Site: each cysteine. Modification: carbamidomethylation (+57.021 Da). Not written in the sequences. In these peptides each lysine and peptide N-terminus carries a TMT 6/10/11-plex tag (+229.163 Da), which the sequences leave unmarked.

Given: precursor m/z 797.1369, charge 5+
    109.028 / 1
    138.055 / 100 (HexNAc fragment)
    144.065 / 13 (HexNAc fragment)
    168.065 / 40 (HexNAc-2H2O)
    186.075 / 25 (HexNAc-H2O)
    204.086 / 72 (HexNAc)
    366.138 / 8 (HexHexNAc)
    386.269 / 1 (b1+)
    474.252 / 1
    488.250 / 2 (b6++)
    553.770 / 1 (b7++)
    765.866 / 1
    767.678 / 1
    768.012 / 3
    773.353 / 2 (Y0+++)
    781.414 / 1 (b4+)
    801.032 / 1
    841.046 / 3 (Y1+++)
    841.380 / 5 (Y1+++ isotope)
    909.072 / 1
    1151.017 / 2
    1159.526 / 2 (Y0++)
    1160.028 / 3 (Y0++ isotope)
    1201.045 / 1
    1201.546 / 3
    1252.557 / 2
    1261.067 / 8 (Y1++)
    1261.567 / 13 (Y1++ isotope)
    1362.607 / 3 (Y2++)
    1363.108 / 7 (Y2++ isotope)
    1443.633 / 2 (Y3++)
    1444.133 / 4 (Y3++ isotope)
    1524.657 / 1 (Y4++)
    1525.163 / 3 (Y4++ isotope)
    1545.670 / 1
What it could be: {"RHEEGHMLN[+1663.6082]CTCFGQGR": 0.90}
Intensity explained: 94%
Bonds covered: 4 of 16
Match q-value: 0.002
Source protein: Fibronectin (Fn1, P11276)
Residues: 534-550
Species: Mus musculus
Precursor neutral mass: 3980.648 Da

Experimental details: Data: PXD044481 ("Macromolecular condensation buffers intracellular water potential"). Sample source (organism): Mus musculus. Digestion enzyme: trypsin. The spectra come from Q Exactive, and fragmentation was by HCD.